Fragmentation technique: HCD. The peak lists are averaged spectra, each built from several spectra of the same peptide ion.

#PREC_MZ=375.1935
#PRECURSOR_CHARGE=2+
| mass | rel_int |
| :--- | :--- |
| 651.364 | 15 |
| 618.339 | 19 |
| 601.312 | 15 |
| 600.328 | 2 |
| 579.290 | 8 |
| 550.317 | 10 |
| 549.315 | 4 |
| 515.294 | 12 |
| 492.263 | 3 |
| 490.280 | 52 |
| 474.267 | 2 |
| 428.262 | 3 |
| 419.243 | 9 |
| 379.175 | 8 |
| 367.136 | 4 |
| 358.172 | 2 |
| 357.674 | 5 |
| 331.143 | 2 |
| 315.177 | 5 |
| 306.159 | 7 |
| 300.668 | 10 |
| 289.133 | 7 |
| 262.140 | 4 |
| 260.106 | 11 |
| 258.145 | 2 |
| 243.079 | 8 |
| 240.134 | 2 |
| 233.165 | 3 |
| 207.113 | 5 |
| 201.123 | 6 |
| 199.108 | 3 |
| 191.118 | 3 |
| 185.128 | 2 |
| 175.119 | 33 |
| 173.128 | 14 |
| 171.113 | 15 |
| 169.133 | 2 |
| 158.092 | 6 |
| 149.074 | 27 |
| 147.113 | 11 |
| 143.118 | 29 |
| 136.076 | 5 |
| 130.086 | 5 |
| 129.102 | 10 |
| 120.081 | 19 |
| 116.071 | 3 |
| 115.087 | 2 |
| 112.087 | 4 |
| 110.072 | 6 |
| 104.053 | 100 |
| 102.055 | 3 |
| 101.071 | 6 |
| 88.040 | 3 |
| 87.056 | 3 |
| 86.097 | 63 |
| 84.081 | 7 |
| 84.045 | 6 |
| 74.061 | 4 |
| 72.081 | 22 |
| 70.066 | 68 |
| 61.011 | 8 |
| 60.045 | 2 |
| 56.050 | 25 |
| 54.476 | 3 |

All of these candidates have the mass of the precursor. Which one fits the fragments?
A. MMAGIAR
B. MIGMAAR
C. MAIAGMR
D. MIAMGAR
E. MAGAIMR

MAGAIMR, listed as E. The b and y ion matches total 2 for A, 2 for B, 3 for C, 2 for D and 7 for E.

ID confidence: very high
Ions assigned:
175.119,y1+
306.159,y2+
419.243,y3+
490.280,y4+
618.339,y6+
260.106,b3+
331.143,b4+
158.092,y1-NH3+
289.133,y2-NH3+
601.312,y6-NH3+
185.128,int AI
86.097,immonium L/I
104.053,immonium M
112.087,immonium R-NH3